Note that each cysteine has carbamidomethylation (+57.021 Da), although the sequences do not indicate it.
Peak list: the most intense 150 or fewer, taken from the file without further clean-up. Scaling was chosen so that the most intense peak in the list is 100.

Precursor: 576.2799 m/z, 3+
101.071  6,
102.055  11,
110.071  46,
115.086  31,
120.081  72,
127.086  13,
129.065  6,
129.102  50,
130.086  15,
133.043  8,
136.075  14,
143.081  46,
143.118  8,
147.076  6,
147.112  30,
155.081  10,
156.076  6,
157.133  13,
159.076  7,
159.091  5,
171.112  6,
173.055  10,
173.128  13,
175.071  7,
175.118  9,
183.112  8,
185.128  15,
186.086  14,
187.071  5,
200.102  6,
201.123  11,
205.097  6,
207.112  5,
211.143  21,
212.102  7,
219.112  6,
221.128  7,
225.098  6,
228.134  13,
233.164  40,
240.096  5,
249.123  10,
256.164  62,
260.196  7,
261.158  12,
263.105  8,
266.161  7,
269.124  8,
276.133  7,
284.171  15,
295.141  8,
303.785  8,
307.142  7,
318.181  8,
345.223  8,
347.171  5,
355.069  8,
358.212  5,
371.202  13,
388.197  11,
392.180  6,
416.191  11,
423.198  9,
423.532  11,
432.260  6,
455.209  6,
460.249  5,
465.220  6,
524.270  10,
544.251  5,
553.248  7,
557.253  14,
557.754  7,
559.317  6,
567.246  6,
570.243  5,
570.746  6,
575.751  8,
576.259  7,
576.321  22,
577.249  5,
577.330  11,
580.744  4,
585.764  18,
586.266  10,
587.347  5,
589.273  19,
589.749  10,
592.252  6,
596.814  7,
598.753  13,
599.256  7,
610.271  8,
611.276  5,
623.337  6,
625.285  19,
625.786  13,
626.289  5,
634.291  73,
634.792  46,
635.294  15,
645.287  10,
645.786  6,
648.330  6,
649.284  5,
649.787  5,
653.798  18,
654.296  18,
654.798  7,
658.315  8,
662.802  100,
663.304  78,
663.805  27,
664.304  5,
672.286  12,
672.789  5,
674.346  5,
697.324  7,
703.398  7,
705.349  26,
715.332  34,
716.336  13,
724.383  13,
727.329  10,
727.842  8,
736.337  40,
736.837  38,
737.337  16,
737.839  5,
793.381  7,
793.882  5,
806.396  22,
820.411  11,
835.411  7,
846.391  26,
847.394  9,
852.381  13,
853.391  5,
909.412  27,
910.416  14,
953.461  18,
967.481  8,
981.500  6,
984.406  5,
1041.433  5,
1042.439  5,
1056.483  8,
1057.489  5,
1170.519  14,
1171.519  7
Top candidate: AALFGPGGFGHGGTESHK - 0.99
Mods: none
Theoretical neutral mass: 1725.8223 Da
Explained intensity: 63%
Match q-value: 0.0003
Measured neutral mass: 1725.818 Da
Order not fixed by the main ion series: G10-H11, G13-E15
Ions assigned: 662.802 [y14++] | 663.304 [y14++ iso1] | 634.291 [y13++] | 120.081 [imm. F] | 256.164 [b3] | 129.102 [y1-H2O] | 143.081 [b2] | 110.071 [imm. H] | 634.792 [y13++ iso1] | 736.337 [y15++] | 233.164 [internal LF-CO] | 736.837 [y15++ iso1] | 715.332 [y7] | 115.086 [a2] | 147.112 [y1] | 909.412 [y9] | 663.805 [y14++ iso2] | 625.285 [y13-H2O++] | 654.296 [y14-H2O++ iso1] | 653.798 [y14-H2O++] | 585.764 [y12++] | 737.337 [y15++ iso2] | 284.171 [y2] | 635.294 [y13++ iso2] | 130.086 [y1-NH3] | 185.128 [internal AL] | 557.253 [y11++] | 1170.519 [y12] | 910.416 [y9 iso1] | 127.086 [internal GP-CO] | 157.133 [internal AL-CO] | 625.786 [y13-H2O++ iso1] | 371.202 [y3] | 716.336 [y7 iso1] | 261.158 [internal LF] | 416.191 [internal PGGFG] | 102.055 [imm. E] | 586.266 [y12++ iso1] | 155.081 [internal GP] | 727.329 [y15-H2O++] | 1056.483 [y10] | 658.315 [y6] | 318.181 [internal LFG] | 269.124 [internal GPGG] | 654.798 [y14-H2O++ iso2] | 266.161 [y2-H2O] | 553.248 [internal PGGFGH] | 159.076 [internal GT] | 697.324 [y7-H2O] | 1171.519 [y12 iso1] | 557.754 [y11++ iso1] | 212.102 [internal GPG] | 225.098 [internal SH] | 205.097 [internal FG] | 432.260 [a5] | 455.209 [y9++] | 664.304 [y14++ iso3] | 737.839 [y15++ iso3] | 460.249 [b5] | 1057.489 [y10 iso1] | 626.289 [y13-H2O++ iso2]

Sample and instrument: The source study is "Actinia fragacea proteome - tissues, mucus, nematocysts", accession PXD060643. The biological material was derived from Actinia fragacea. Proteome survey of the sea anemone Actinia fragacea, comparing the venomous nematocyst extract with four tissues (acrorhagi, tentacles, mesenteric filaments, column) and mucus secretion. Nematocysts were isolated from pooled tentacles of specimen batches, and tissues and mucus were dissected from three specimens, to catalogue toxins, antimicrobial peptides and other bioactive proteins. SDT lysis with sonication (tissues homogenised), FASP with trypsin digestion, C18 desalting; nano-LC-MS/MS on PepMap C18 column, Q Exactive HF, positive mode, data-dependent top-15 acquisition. Sample details: extract: SDT buffer protein extract, trypsin digest. Protein digestion was performed with trypsin. The measurements used Q Exactive HF as the mass spectrometer and HCD for fragmentation.